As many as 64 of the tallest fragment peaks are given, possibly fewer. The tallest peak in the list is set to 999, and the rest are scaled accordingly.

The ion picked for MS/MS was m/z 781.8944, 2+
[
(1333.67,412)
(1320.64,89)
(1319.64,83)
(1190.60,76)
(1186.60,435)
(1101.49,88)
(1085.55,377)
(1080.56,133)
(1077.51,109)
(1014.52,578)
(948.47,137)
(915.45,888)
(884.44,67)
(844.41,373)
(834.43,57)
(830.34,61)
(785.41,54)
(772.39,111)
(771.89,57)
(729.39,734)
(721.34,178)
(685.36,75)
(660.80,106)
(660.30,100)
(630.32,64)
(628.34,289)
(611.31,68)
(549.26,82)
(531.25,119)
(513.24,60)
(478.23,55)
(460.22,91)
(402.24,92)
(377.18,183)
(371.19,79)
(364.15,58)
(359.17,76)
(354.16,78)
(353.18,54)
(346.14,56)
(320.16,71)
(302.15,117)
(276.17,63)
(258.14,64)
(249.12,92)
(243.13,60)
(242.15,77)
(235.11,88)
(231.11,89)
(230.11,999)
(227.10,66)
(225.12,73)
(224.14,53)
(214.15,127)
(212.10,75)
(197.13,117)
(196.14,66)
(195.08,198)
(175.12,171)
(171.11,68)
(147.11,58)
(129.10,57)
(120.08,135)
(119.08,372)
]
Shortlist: {"TQFTAVADTPENLR": "confident"}
Mods: none; Elemental formula: C67H107N19O24; Calculated monoisotopic mass: 1561.7736 Da; Bonds covered: 10 of 13; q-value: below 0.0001; Organism: Sparus aurata; Measured neutral mass: 1561.774 Da; Order not shown by the fragments: T1-Q2, P10-E11, N12-L13
Ions assigned:
175.12,y1
402.24,y3
628.34,y5
729.39,y6
844.41,y7
915.45,y8
1014.52,y9
1085.55,y10
1186.60,y11
1333.67,y12
230.11,b2
377.18,b3
478.23,b4
549.26,b5
611.31,y5-NH3
212.10,b2-H2O
359.17,b3-H2O
460.22,b4-H2O
531.25,b5-H2O
630.32,b6-H2O
171.11,AV internal
227.10,PE internal
231.11,FT-H2O internal
242.15,AVA internal
249.12,FT internal
302.15,FTA-H2O internal
320.16,FTA internal
120.08,imm F

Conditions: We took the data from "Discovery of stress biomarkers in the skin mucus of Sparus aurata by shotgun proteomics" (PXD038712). This one is from Sparus aurata. Conditions of this sample: material: skin mucus; treatment: hypoxia. Digestion protease: trypsin. The mass spectrometer used for acquisition was Q Exactive.